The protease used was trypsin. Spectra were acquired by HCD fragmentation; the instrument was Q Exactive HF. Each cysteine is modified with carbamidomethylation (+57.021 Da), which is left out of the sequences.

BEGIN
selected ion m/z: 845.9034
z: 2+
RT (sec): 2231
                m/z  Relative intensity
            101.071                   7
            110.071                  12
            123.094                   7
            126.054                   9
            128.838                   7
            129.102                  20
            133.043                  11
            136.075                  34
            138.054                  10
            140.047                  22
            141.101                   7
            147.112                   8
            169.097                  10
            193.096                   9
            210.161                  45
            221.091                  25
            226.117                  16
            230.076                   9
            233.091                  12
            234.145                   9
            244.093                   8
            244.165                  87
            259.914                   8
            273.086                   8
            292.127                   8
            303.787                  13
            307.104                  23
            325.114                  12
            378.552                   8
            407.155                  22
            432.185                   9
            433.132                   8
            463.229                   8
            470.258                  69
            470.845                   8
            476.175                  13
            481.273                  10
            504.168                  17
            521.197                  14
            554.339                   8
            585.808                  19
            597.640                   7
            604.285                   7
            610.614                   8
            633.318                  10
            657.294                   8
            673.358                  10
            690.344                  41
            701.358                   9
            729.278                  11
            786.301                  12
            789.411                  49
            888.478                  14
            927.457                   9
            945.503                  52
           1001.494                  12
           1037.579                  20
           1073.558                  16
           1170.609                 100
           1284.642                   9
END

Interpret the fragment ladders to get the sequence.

The precursor m/z of 845.9034 at charge 2+ translates to a neutral mass of 1689.792 Da.

The y ions, taken from the C-terminus, build up from water plus a proton (19.018):
y1 147.112: +128.094 = K
y2 244.165: +97.053 = P
y4 470.258: +226.093 = a gap that fits E + P (order open)
y5 633.318: +163.060 = Y
y6 690.344: +57.026 = G
y7 789.411: +99.067 = V
y8 888.478: +99.067 = V
y9 945.503: +57.025 = G
y10 1073.558: +128.055 = Q
y11 1170.609: +97.051 = P
y12 1284.642: +114.033 = N
MH+ minus the last y ion: 406.16 = a stretch of undetermined residues

b series read N-terminus first; origin at a proton (1.007):
b2 221.091: +220.084 = a gap that fits G + Y (order open)
b3 292.127: +71.036 = A
b4 407.155: +115.028 = D
b5 521.197: +114.042 = N

These steps get as far as (220.084 Da)ADNPQGVVGY(226.093 Da)PK, leaving the gaps open.

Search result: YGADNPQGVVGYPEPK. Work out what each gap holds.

The gap of 220.084 is YG, calculated 220.085.
The gap of 226.093 is PE, calculated 226.095.
The whole peptide comes to 1689.800 Da, against 1689.792 measured.

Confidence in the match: 99%
Annotation:
1170.609	y11
244.165	y2
470.258	y4
945.503	y9
789.411	y7
690.344	y6
136.075	imm Y
221.091	b2
407.155	b4
129.102	y1-H2O
585.808	y11++
504.168	b5-NH3
226.117	internal PQ
1073.558	y10
521.197	b5
888.478	y8
786.301	b8-NH3
729.278	b7-NH3
481.273	internal PQGVV
633.318	y5
230.076	internal DN
1284.642	y12
193.096	a2
147.112	y1
292.127	b3
244.093	internal GAD
101.071	imm Q